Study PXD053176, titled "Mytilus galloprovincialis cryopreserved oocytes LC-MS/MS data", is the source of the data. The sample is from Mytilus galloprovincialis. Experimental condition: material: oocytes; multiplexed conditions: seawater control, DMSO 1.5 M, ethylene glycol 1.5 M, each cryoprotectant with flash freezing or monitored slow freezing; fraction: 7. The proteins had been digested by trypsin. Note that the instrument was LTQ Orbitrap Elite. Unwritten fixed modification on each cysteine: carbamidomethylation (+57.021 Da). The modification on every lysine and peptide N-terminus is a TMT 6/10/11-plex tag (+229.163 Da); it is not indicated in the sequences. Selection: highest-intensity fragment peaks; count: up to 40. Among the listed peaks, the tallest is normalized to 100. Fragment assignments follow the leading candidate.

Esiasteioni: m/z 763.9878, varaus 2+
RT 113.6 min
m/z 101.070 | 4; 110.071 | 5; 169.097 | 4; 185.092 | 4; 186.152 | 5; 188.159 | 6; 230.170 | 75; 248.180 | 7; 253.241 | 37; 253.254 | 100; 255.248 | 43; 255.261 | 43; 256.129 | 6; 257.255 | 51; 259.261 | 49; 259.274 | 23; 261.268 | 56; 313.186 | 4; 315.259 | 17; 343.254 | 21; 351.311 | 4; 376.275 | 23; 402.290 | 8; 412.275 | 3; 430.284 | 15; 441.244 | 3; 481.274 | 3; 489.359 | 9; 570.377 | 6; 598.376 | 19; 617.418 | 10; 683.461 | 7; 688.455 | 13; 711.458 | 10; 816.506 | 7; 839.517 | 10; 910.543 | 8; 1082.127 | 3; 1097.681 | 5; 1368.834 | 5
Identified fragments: y1 +K at 376.275; y2 +I at 489.359; y3 +Q at 617.418; y4 +A at 688.455; y5 +Q at 816.506; y8 +PAL at 1097.681; b1 +L at 343.254; b2 +S at 430.284; b4 +PA at 598.376; b5 +L at 711.458; b6 +Q at 839.517; b2-H2O at 412.275; a1 at 315.259; a2 at 402.290; a4 at 570.377; a5 at 683.461; int SPA at 256.129; int ALQ at 313.186; int LQAQ at 441.244; int PALQA at 481.274; Imm-Q at 101.070; cleaved tag at 230.170
First choice: LSPALQAQIK
Chance of being right: 99%
Elemental formula: C64[13C]8H125N15[15N]2O18
Monoisotopic mass: 1525.9598 Da
Precursor mass error: +0.8 ppm
Intensity explained: 38%
Backbone bonds with an ion: 8 of 9
Protein: E3 ubiquitin-protein ligase HUWE1 (MGAL_10B058464, A0A8B6D2Q9)
Protein positions: 1069-1078
Observed mass: 1525.961 Da
Order taken from the database: P3-A4